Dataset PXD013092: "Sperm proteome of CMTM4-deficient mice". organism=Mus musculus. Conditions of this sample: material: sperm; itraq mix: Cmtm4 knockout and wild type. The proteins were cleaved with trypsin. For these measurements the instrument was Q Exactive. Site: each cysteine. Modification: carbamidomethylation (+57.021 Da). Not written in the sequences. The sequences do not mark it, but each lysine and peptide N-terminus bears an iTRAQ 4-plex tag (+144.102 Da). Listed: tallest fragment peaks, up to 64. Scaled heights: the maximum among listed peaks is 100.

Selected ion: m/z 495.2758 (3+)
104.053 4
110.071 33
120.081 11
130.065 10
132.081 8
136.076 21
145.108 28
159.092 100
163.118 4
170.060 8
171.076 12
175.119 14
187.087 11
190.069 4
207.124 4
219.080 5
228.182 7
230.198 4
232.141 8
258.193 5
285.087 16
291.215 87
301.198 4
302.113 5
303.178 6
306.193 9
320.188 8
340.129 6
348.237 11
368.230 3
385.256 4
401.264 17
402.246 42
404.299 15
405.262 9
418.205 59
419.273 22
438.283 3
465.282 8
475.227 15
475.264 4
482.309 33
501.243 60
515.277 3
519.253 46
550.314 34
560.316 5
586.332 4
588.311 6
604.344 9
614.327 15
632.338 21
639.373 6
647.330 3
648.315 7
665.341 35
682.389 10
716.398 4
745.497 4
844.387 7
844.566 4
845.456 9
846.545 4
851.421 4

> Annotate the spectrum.
y1: 175.119
y3: 385.256
y4: 482.309
y6: 682.389
y7: 845.456
b1: 258.193
b2: 405.262
b4: 639.373
b4++: 320.188
y3-NH3: 368.230
y4-NH3: 465.282
a1: 230.198
imm. H: 110.071
imm. F: 120.081
imm. Y: 136.076
tag ion: 145.108

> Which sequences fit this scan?
IFPHYAEPPIR, probability 99%

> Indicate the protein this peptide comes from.
Leucine rich repeat containing 37 (Lrrc37, A2A9H6), residues 1892 to 1902.

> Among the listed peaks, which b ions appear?
b1, b2 and b4.

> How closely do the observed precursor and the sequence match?
Calc. m/z 495.2774, error -3.3 ppm.

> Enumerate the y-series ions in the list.
y1, y3, y4, y6 and y7.